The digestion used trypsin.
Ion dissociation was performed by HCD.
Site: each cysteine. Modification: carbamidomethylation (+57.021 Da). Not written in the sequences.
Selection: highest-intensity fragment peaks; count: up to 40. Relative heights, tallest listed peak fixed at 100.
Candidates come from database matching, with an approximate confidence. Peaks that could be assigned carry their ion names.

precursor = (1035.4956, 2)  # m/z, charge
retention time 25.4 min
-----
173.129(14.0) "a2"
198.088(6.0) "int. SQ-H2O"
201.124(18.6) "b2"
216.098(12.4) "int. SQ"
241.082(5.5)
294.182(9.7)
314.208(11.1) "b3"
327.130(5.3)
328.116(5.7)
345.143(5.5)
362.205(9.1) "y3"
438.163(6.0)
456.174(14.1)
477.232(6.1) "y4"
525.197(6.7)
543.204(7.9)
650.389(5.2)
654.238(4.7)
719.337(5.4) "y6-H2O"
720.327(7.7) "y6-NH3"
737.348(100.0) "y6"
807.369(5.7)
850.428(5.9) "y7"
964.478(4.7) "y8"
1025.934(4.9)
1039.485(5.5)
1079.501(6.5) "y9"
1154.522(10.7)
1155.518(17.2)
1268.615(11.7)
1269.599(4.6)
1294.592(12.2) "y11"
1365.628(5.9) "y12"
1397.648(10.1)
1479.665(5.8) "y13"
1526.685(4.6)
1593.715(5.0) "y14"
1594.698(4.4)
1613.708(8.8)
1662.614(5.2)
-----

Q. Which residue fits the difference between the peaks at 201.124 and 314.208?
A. A difference of 113.084 is observed; it matches leucine or isoleucine (L/I), residue mass 113.084.

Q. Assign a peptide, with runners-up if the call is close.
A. SIIYNNASQDNIPYDNTK
P(correct): 99%
Other possibilities: n/a

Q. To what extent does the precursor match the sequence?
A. Taking 1035.4924 as the calculated m/z, the error equals +3.1 ppm.

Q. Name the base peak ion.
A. m/z 737.348 is identified as y6, representing the last 6 residues (PYDNTK), charge 1+.

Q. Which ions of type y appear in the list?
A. y3, y4, y6, y7, y8, y9, y11, y12, y13 and y14.